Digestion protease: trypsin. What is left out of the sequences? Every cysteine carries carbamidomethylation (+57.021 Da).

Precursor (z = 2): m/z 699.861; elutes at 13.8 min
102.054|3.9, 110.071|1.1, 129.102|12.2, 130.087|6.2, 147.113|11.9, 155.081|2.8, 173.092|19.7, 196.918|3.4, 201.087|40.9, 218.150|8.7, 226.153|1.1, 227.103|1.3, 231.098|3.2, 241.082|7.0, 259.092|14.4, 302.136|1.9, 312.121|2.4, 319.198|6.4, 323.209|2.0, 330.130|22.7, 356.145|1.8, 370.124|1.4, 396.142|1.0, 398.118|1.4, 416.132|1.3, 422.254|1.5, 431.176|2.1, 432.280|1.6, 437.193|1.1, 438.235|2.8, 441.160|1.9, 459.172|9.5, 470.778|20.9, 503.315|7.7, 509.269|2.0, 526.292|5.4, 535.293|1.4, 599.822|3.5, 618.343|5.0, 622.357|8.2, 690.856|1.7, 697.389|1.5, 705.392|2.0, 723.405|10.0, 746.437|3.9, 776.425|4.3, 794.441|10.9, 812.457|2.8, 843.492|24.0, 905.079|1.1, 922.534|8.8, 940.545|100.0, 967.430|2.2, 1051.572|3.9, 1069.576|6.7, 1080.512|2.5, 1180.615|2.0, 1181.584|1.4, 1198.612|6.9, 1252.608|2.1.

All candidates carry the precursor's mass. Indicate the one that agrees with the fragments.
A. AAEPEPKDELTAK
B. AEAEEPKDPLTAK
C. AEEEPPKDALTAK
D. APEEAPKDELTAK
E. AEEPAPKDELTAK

Option C.

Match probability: 99%
Labelled peaks:
mz,ion
147.113,y1
218.150,y2
319.198,y3
432.280,y4
503.315,y5
618.343,y6
746.437,y7
843.492,y8
422.254,y8++
940.545,y9
470.778,y9++
1069.576,y10
535.293,y10++
1198.612,y11
599.822,y11++
201.087,b2
330.130,b3
459.172,b4
967.430,b9
1080.512,b10
1181.584,b11
1252.608,b12
129.102,y1-H2O
130.087,y1-NH3
922.534,y9-H2O
1051.572,y10-H2O
526.292,y10-H2O++
1180.615,y11-H2O
312.121,b3-H2O
441.160,b4-H2O
173.092,a2
302.136,a3
431.176,a4
690.856,prec-H2O++
226.153,internal PK
227.103,internal EP
231.098,internal EE-CO
241.082,internal EE-H2O
259.092,internal EE
323.209,internal PPK
356.145,internal EEP
438.235,internal PPKD
509.269,internal PPKDA
622.357,internal PPKDAL
102.054,E immonium